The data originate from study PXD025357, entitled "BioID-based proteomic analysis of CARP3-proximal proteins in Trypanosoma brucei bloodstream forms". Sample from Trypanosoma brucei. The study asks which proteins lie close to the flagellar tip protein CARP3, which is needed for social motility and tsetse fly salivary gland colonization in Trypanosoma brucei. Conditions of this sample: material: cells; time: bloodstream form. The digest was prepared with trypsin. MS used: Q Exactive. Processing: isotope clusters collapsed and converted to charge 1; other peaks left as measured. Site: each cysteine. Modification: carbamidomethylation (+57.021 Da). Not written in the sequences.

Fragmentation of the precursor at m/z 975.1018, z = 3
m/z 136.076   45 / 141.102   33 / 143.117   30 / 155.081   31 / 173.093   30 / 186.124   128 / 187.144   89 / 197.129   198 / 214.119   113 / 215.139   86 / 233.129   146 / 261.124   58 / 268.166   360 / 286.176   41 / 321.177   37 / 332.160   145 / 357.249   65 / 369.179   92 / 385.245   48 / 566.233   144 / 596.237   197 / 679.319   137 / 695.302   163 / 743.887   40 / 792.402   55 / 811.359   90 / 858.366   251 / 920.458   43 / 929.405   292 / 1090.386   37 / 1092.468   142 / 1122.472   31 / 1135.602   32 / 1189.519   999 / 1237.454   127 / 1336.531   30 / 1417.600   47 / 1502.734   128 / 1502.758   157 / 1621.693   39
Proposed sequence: LTAVFDCSHSGSMLDLPYAYVCDSSK, good, 90%
Modifications: only the fixed ones
Chemical formula: C126H191N31O43S3
Monoisotopic mass: 2922.2874 Da
Matched intensity: 72%
Protein match: Inactive metacaspase-4 (MCA4, Q8T8E5)
Fragment matches: 136.076 = imm. Y, 155.081 = int(TA-H2O), 173.093 = int(TA), 187.144 = a2, 197.129 = b2-H2O, 215.139 = b2, 233.129 = int(PY-CO), 261.124 = int(PY), 268.166 = b3-H2O, 286.176 = b3, 321.177 = y3, 332.160 = int(PYA), 357.249 = a4, 385.245 = b4, 596.237 = y5, 695.302 = y6, 811.359 = b15^2, 858.366 = y7, 929.405 = y8, 1092.468 = y9, 1189.519 = y10, 1621.693 = b15